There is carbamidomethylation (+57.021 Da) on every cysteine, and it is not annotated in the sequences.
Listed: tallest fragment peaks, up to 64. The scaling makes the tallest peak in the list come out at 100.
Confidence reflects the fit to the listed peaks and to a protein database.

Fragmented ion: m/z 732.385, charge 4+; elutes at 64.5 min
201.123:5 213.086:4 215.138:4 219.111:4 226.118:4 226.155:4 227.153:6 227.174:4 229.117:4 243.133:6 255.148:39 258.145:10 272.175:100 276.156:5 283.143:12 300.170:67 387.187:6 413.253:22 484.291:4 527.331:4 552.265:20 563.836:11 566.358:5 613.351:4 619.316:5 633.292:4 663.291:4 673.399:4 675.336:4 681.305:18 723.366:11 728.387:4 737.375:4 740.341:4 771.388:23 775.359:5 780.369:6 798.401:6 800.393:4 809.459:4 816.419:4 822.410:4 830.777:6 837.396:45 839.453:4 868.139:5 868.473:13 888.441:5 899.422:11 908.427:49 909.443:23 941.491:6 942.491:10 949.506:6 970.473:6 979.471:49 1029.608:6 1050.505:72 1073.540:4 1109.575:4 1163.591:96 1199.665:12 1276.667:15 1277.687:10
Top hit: YSNIRGRMESIRWLLAAAGVEFEEK as its M+1 isotope - 90%
Explained intensity: 67% | Bond coverage: 10 of 24 | Protein: Glutathione S-transferase A2 (GSTA2, P09210) | Location: 9-33 | Species: Homo sapiens | Stretches of unproven order: Y1-W13, F22-E23, E24-K25
What each peak is:
201.123: int. SI
227.174: int. LL
229.117: int. VE
258.145: y2-H2O
272.175: int. WL-CO
276.156: y2
300.170: int. WL
387.187: y3-H2O
413.253: int. WLL
484.291: int. WLLA
552.265: y4
663.291: y5-H2O
681.305: y5
723.366: b12-H2O^2
780.369: y6
816.419: b13-H2O^2
837.396: y7
908.427: y8
979.471: y9
1050.505: y10
1109.575: y19-NH3^2
1163.591: y11
1276.667: y12

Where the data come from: Material from Homo sapiens was analysed. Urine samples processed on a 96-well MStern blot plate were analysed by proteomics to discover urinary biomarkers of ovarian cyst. Sample details: material: urine; method: MStern blot, Q Exactive, 75 min gradient, DDA. Ions fragmented via HCD.